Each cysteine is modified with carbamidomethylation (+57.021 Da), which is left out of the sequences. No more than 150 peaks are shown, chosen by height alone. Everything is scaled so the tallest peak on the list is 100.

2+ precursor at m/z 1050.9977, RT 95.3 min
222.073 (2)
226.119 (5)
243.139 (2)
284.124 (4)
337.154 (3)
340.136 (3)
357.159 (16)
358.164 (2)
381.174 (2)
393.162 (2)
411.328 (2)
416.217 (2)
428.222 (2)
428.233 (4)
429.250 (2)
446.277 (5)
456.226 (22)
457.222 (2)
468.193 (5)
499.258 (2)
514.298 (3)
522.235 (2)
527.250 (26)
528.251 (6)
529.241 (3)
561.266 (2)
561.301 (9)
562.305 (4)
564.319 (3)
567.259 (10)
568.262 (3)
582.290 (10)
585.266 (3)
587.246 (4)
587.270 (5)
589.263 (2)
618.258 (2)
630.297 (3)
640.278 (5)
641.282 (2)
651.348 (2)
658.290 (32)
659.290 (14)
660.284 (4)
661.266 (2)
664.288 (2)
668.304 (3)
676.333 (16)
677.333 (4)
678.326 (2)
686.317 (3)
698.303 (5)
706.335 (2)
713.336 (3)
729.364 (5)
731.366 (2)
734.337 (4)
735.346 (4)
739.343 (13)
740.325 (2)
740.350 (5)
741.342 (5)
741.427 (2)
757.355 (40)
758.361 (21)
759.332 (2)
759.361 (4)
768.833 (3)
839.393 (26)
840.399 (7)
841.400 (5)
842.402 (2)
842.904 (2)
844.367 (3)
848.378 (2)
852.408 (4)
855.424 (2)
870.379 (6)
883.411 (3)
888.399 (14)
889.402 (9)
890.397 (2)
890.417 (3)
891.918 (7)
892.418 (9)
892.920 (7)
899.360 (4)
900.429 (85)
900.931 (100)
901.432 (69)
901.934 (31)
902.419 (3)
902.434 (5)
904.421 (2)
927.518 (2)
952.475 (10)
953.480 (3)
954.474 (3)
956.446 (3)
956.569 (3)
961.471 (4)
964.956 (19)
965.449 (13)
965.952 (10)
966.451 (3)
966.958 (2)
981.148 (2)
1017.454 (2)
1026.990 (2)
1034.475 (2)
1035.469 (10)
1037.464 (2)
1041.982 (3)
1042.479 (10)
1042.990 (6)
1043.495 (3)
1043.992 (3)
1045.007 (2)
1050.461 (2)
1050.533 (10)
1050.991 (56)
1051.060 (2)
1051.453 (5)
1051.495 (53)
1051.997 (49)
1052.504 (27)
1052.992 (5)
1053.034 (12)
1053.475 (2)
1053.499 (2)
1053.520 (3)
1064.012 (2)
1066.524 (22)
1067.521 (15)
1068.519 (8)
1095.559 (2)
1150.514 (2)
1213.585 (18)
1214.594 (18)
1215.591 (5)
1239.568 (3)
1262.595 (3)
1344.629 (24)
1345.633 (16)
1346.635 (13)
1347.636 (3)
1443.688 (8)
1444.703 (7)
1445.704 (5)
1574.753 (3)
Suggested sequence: ATEPQMVMFNLYDDWLK
ID confidence: 0.99
PTMs: none; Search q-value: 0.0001; Observed mass: 2099.981 Da; Order not fixed by the main ion series: A1-T2, P4-Q5, W15-K17
Interpreted peaks: [(900.931, "y14^2 isotope"), (900.429, "y14^2"), (901.432, "y14^2 2nd isotope"), (1050.991, "parent^2"), (1051.495, "parent^2 isotope"), (1051.997, "parent^2 2nd isotope"), (757.355, "b7"), (658.290, "b6"), (901.934, "y14^2 3rd isotope"), (1052.504, "parent^2 3rd isotope"), (527.250, "b5"), (839.393, "y6"), (1344.629, "y10"), (1066.524, "y8"), (456.226, "internal-PQMV"), (758.361, "b7 isotope"), (964.956, "y15^2"), (1214.594, "y9 isotope"), (1213.585, "y9"), (1345.633, "y10 isotope"), (676.333, "y5"), (357.159, "internal-PQM"), (1067.521, "y8 isotope"), (659.290, "b6 isotope"), (888.399, "b8"), (739.343, "b7-18"), (1346.635, "y10 2nd isotope"), (1042.479, "parent-17^2"), (952.475, "y7"), (1035.469, "b9"), (561.301, "y4"), (892.418, "y14-17^2 isotope"), (889.402, "b8 isotope"), (1068.519, "y8 2nd isotope"), (1443.688, "y11"), (840.399, "y6 isotope"), (892.920, "y14-17^2 2nd isotope"), (1444.703, "y11 isotope"), (891.918, "y14-17^2"), (528.251, "b5 isotope"), (870.379, "b8-18"), (729.364, "a7"), (587.270, "internal-PQMVM"), (740.350, "b7-18 isotope"), (640.278, "b6-18"), (1215.591, "y9 2nd isotope"), (841.400, "y6 2nd isotope"), (1445.704, "y11 2nd isotope"), (226.119, "internal-PQ"), (446.277, "y3"), (759.361, "b7 2nd isotope"), (677.333, "y5 isotope"), (562.305, "y4 isotope"), (284.124, "b3-18"), (734.337, "internal-PQMVMF"), (953.480, "y7 isotope"), (713.336, "y11-18^2"), (1262.595, "b11"), (1574.753, "y12"), (956.446, "y15-17^2"), (1041.982, "parent-18^2"), (630.297, "a6"), (1347.636, "y10 3rd isotope"), (740.325, "b7-17"), (393.162, "internal-MFN"), (429.250, "y3-17"), (358.164, "internal-PQM isotope"), (641.282, "b6-18 isotope"), (381.174, "b4-18"), (1017.454, "b9-18"), (842.402, "y6 3rd isotope")]

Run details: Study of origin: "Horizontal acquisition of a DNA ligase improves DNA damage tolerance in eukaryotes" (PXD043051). In terms of species, the sample is from Adineta vaga. The sample: material: whole animal soluble protein extract. Protease for the digest: trypsin. Measurements were performed with timsTOF Pro as the instrument.